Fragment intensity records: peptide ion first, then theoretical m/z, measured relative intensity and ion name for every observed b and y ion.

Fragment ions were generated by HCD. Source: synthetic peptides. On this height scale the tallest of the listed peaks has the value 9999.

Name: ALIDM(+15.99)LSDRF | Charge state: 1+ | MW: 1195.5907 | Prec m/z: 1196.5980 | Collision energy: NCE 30
peak_mz | Rel. Int. | label
--- | --- | ---
322.19 | 9999 | y2
784.37 | 4379 | y6
637.33 | 1090 | y5
560.27 | 671 | b5
1031.52 | 640 | b9
437.21 | 628 | y3
524.25 | 574 | y4
413.24 | 562 | b4
185.13 | 338 | b2

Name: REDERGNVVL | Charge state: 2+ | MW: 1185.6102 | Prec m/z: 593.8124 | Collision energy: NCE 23
peak_mz | Rel. Int. | label
--- | --- | ---
401.18 | 9999 | b3
786.45 | 9115 | y7
528.27 | 6723 | b9^2
478.73 | 1516 | b8^2
657.40 | 1313 | y6
530.22 | 1150 | b4
901.47 | 1121 | y8
286.15 | 878 | b2
231.17 | 795 | y2
1030.52 | 779 | y9
429.20 | 619 | b7^2

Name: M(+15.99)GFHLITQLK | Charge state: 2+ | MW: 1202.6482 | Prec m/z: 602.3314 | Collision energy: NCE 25
peak_mz | Rel. Int. | label
--- | --- | ---
852.53 | 9999 | y7
1057.55 | 8974 | b9
147.11 | 6401 | y1
715.47 | 6264 | y6
944.47 | 6152 | b8
352.13 | 5414 | b3
489.30 | 4973 | y4
715.36 | 4914 | b6
426.77 | 4282 | y7^2
489.19 | 4213 | b4
260.20 | 3996 | y2
500.30 | 2912 | y8^2
205.06 | 2424 | b2
816.41 | 2352 | b7
528.81 | 1595 | y9^2
472.74 | 1055 | b8^2
388.26 | 1044 | y3
1056.62 | 876 | y9
529.28 | 608 | b9^2
999.60 | 604 | y8

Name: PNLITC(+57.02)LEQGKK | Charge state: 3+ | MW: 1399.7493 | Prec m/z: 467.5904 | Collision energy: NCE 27
peak_mz | Rel. Int. | label
--- | --- | ---
589.33 | 9999 | y5
652.36 | 9047 | y11^2
482.25 | 7738 | y8^2
595.33 | 7582 | y10^2
212.10 | 6708 | b2
538.79 | 6191 | y9^2
325.19 | 5790 | b3
702.41 | 5590 | y6
963.49 | 5214 | y8
460.29 | 5136 | y4
438.27 | 4167 | b4
699.35 | 3896 | b6
862.45 | 3056 | y7
332.23 | 2749 | y3
147.11 | 2184 | y1
431.73 | 2173 | y7^2
1076.58 | 1482 | y9
351.71 | 1199 | y6^2
812.43 | 799 | b7
295.17 | 592 | y5^2
275.21 | 528 | y2
230.65 | 419 | y4^2
941.48 | 301 | b8

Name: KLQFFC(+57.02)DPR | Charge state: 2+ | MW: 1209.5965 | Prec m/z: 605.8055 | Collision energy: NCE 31
peak_mz | Rel. Int. | label
--- | --- | ---
272.17 | 9999 | y2
939.44 | 3396 | b7
969.42 | 1537 | y7
841.37 | 1184 | y6
1082.51 | 937 | y8
175.12 | 643 | y1
694.30 | 539 | y5
370.24 | 378 | b3
547.23 | 318 | y4
242.19 | 315 | b2
517.31 | 272 | b4
664.38 | 249 | b5
387.20 | 71 | y3
824.41 | 70 | b6

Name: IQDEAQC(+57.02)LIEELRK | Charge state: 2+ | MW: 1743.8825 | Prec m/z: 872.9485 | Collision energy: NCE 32
peak_mz | Rel. Int. | label
--- | --- | ---
1503.75 | 9999 | y12
1060.58 | 7299 | y8
1188.64 | 6401 | y9
674.38 | 6039 | y5
242.15 | 5478 | b2
1259.68 | 5414 | y10
787.47 | 4890 | y6
900.55 | 3818 | y7
545.34 | 3354 | y4
416.30 | 3178 | y3
1388.72 | 2890 | y11
357.18 | 2746 | b3
816.41 | 1794 | y13^2
303.21 | 1651 | y2
486.22 | 1435 | b4
752.38 | 1418 | y12^2
557.26 | 923 | b5
694.86 | 724 | y11^2
685.32 | 629 | b6
147.11 | 621 | y1
845.35 | 537 | b7

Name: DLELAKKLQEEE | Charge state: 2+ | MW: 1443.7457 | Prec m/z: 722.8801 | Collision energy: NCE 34
peak_mz | Rel. Int. | label
--- | --- | ---
358.16 | 9999 | b3
229.12 | 8900 | b2
974.52 | 2829 | y8
148.06 | 2822 | y1
903.48 | 1980 | y7
775.38 | 1716 | y6
471.24 | 1673 | b4
1087.60 | 1405 | y9
544.30 | 1243 | y9^2
608.82 | 1197 | y10^2
665.37 | 1167 | y11^2
649.35 | 931 | b11^2
542.28 | 818 | b5
911.56 | 646 | b8
1216.64 | 614 | y10
277.10 | 513 | y2
406.15 | 464 | y3
1039.61 | 458 | b9
798.47 | 442 | b7
534.20 | 410 | y4
647.29 | 330 | y5
584.83 | 286 | b10^2
487.76 | 218 | y8^2
452.24 | 203 | y7^2
520.31 | 157 | b9^2
1168.66 | 149 | b10
456.28 | 83 | b8^2

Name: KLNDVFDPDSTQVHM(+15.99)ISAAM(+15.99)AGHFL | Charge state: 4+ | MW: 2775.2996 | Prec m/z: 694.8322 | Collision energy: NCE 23
peak_mz | Rel. Int. | label
--- | --- | ---
648.97 | 9999 | y18^3
832.42 | 8681 | b7
972.95 | 5527 | y18^2
570.32 | 4394 | b5
833.40 | 3791 | y8
866.91 | 3147 | y16^2
691.32 | 2186 | y6
544.29 | 2169 | y5
717.39 | 2076 | b6
687.31 | 1675 | y19^3
924.42 | 1537 | y17^2
1007.98 | 1367 | b18^2
823.39 | 1321 | y15^2
762.36 | 1273 | y7
708.84 | 1239 | y13^2
1043.50 | 1196 | b19^2
672.32 | 992 | b18^3
1044.50 | 979 | b9
928.95 | 965 | b16^2
381.68 | 954 | y7^2
1030.46 | 928 | y19^2
772.87 | 903 | y14^2
471.26 | 889 | b4
132.10 | 883 | y1
473.25 | 864 | y4
882.41 | 732 | b24^3
680.82 | 711 | b12^2
648.64 | 600 | b17^3
659.31 | 595 | y12^2
416.71 | 575 | b7^2
346.17 | 570 | y6^2
417.20 | 550 | y8^2
566.27 | 530 | b10^2
883.41 | 456 | y24^3
460.72 | 456 | y9^2
578.28 | 436 | y16^3
619.63 | 425 | b16^3
279.17 | 404 | y2
549.27 | 387 | y15^3
356.23 | 305 | b3
465.24 | 296 | b8^2

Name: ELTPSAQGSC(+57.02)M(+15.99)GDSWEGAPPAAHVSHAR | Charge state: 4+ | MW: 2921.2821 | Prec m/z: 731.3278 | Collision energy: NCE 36
peak_mz | Rel. Int. | label
--- | --- | ---
521.78 | 9999 | y10^2
945.50 | 2939 | y9
473.25 | 2651 | y9^2
1042.55 | 2649 | y10
706.37 | 1306 | y6
243.13 | 1140 | b2
470.25 | 955 | y4
569.32 | 927 | y5
585.81 | 862 | y12^2
777.41 | 738 | y7
848.45 | 666 | y8
1170.61 | 436 | y12
175.12 | 421 | y1
344.18 | 397 | b3
424.73 | 385 | y8^2
650.33 | 337 | y13^2
353.69 | 281 | y6^2
389.21 | 280 | y7^2
246.16 | 142 | y2
557.30 | 141 | y11^2
1299.66 | 115 | y13
348.19 | 103 | y10^3
743.37 | 98 | y14^2
383.21 | 93 | y3

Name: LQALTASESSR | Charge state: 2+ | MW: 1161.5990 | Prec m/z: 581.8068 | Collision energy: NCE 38
peak_mz | Rel. Int. | label
--- | --- | ---
921.46 | 9999 | y9
242.15 | 7294 | b2
737.34 | 7255 | y7
313.19 | 3930 | b3
850.43 | 3547 | y8
636.29 | 3286 | y6
175.12 | 2197 | y1
565.26 | 2087 | y5
349.18 | 1226 | y3
478.23 | 549 | y4
262.15 | 324 | y2
1049.52 | 278 | y10

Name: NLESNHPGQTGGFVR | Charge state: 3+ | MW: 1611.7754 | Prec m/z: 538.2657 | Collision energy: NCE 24
peak_mz | Rel. Int. | label
--- | --- | ---
693.33 | 9999 | y13^2
628.81 | 3154 | y12^2
228.13 | 1831 | b2
918.48 | 705 | y9
459.74 | 596 | y9^2
749.87 | 501 | y14^2
357.18 | 417 | b3
535.30 | 401 | y5
636.35 | 353 | y6
585.29 | 316 | y11^2
528.27 | 254 | y10^2
478.28 | 132 | y4
695.31 | 128 | b6
318.68 | 84 | y6^2
821.43 | 74 | y8
175.12 | 52 | y1
444.21 | 46 | b4
489.23 | 45 | b9^2
382.71 | 39 | y7^2
268.15 | 32 | y5^2
421.26 | 31 | y3
274.19 | 26 | y2
764.40 | 26 | y7
539.75 | 23 | b10^2
425.20 | 21 | b8^2
239.64 | 21 | y4^2
1055.54 | 20 | y10
977.44 | 20 | b9